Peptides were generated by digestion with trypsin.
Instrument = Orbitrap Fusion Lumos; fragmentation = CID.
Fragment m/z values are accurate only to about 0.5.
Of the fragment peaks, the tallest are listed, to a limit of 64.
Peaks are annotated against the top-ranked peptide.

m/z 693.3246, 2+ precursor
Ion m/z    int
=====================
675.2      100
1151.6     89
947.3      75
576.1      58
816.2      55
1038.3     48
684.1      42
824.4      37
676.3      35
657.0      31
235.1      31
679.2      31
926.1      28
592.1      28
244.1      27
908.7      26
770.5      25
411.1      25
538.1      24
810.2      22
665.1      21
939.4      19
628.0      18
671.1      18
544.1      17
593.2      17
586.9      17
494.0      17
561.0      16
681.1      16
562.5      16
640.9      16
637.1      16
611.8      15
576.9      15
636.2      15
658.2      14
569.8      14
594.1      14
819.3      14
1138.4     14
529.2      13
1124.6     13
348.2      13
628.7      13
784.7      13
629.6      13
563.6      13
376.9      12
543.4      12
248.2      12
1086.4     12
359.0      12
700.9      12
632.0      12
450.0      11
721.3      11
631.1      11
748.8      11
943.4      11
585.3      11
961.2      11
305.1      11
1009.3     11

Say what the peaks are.
248.2: y2 +TK, 376.9: y3 +E, 816.2: y7, 947.3: y8 +M, 1151.6: y10 +GF, 576.1: y10^2, 611.8: y11^2 +A, 235.1: b2 +YA, 1009.3: b9, 1138.4: b10 +E, 359.0: y3-H2O, 411.1: a4, 684.1: prec-H2O^2

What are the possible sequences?
YAGFMDNPLETK
How sure: 99%

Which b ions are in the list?
b2, b9 and b10.